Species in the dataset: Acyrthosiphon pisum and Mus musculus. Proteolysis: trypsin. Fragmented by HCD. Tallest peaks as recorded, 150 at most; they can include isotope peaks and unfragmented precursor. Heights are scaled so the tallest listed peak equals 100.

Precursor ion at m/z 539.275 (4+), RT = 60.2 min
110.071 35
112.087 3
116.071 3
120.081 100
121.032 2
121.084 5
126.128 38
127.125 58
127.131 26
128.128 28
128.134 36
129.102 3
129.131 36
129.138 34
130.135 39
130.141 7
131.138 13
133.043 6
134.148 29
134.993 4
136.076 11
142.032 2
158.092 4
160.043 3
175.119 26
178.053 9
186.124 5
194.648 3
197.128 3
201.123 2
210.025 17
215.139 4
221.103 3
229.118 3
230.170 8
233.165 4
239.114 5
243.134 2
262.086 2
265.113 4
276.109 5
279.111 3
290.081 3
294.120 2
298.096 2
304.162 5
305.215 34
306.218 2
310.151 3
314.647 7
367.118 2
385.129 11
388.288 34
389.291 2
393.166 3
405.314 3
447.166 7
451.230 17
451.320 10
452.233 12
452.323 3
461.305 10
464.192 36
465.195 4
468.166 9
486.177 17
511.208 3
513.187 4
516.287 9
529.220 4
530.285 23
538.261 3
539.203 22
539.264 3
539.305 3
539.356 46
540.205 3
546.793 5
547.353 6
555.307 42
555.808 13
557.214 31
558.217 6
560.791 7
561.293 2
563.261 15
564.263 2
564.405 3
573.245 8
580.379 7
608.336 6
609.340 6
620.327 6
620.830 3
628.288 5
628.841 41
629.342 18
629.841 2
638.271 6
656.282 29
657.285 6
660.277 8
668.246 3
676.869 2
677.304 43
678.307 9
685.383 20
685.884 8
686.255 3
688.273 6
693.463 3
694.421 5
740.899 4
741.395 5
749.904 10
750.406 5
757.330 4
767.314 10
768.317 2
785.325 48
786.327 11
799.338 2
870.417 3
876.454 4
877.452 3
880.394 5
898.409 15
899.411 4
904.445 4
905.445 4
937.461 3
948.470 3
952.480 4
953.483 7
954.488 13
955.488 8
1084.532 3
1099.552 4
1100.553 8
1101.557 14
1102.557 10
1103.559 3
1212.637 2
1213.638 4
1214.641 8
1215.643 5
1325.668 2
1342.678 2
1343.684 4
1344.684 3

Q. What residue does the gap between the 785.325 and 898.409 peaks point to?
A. The two peaks differ by 113.084; this matches leucine or isoleucine (L/I), residue mass 113.084.

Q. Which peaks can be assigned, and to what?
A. 110.071 -> imm(H), 112.087 -> imm(R-NH3), 120.081 -> imm(F), 121.084 -> imm(F)+i, 126.128 -> tag reporter, 127.125 -> tag reporter, 127.131 -> tag reporter, 128.128 -> tag reporter, 128.134 -> tag reporter, 129.131 -> tag reporter, 129.138 -> tag reporter, 130.135 -> tag reporter, 130.141 -> tag reporter, 131.138 -> tag reporter, 133.043 -> imm(C(cam)), 134.148 -> tag reporter, 158.092 -> y1-NH3, 175.119 -> y1, 201.123 -> VE-CO internal, 215.139 -> EL-CO internal, 221.103 -> HT-H2O internal, 229.118 -> VE internal, 239.114 -> HT internal, 243.134 -> EL internal, 262.086 -> C(cam)E-CO internal, 279.111 -> b5(2+), 290.081 -> C(cam)E internal, 298.096 -> C(cam)H internal, 304.162 -> y2, 305.215 -> cleaved tag, 306.218 -> cleaved tag+i, 310.151 -> HTA internal, 367.118 -> b3-H2O, 385.129 -> b3, 393.166 -> b7(2+), 447.166 -> y3-NH3, 464.192 -> y3, 465.195 -> y3+i, 468.166 -> b4-H2O, 486.177 -> b4, 529.220 -> a5, 546.793 -> y6-NH3(2+), 547.353 -> K(tmtpro)N internal, 555.307 -> y6(2+), 555.808 -> y6(2+)+i, 557.214 -> b5, 558.217 -> b5+i, 563.261 -> y4, 564.263 -> y4+i, 580.379 -> FK(tmtpro) internal, 620.327 -> y7-NH3(2+), 620.830 -> y7-NH3(2+)+i, 628.288 -> a6, 628.841 -> y7(2+), 629.342 -> y7(2+)+i, 629.841 -> y7(2+)+2i, 638.271 -> b6-H2O, 656.282 -> b6, 657.285 -> b6+i, 660.277 -> y5-NH3, 676.869 -> y8-NH3(2+), 677.304 -> y5, 678.307 -> y5+i, 685.383 -> y8(2+), 685.884 -> y8(2+)+i, 693.463 -> LFK(tmtpro) internal, 694.421 -> FK(tmtpro)N internal, 740.899 -> y9-H2O(2+), 741.395 -> y9-NH3(2+), 749.904 -> y9(2+), 750.406 -> y9(2+)+i, 757.330 -> a7, 767.314 -> b7-H2O, 768.317 -> b7-H2O+i, 785.325 -> b7, 786.327 -> b7+i, 870.417 -> a8, 880.394 -> b8-H2O, 898.409 -> b8, 899.411 -> b8+i

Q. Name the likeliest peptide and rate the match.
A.
- SC(cam)HTAVELFK(tmtpro)NVC(cam)ER: confident